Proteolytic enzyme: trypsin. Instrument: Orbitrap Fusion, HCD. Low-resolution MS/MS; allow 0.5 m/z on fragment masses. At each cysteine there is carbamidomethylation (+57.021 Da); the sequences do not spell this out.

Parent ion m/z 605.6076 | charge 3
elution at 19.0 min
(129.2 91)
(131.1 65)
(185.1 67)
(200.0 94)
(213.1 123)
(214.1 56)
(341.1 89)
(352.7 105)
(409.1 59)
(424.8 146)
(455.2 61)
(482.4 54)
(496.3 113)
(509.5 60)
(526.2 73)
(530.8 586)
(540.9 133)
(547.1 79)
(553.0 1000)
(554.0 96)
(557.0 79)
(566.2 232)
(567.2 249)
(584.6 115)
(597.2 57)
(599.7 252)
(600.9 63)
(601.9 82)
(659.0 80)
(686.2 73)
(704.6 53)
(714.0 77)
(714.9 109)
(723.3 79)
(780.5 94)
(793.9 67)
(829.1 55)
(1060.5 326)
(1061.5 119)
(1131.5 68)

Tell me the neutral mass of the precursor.
Applying (m/z − 1.00728) × 3 yields 1813.801 Da.

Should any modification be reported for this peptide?
Modifications to report: none.

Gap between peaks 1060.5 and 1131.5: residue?
The separation is 71.0, consistent with alanine (A) at residue mass 71.0.

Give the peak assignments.
409.1	y(3) +YAR
496.3	y(4) +S
567.2	y(5) +A
352.7	y(6)++ +H
424.8	y(8)++ +GS
1060.5	y(10) +PD
530.8	y(10)++
1131.5	y(11) +A
566.2	y(11)++
601.9	y(12)++ +A
659.0	y(13)++ +N
723.3	y(14)++ +Q
780.5	y(15)++ +D
829.1	y(16)++ +P
553.0	y(16)+++
714.0	y(14)-H2O++
131.1	a(2)
599.7	prec-H2O+++
1061.5	y(10) isotope

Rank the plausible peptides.
#1 GTPDQNAAPDGSHASYAR (almost certain, 99%)

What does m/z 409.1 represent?
Ion: y(3). m/z: 409.1. Corresponds to the last 3 residues (YAR), charge 1+.

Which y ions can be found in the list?
y3, y4, y5, y6, y8, y10, y11, y12, y13, y14, y15 and y16.

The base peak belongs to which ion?
m/z 553.0 is assigned as y(16)+++, that is, the last 16 residues (PDQNAAPDGSHASYAR), charge 3+.

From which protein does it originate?
Acetyltransferase component of pyruvate dehydrogenase complex (pdhC, Q8KTE7), residues 105 to 122; it is shared, with other genes numbering 2.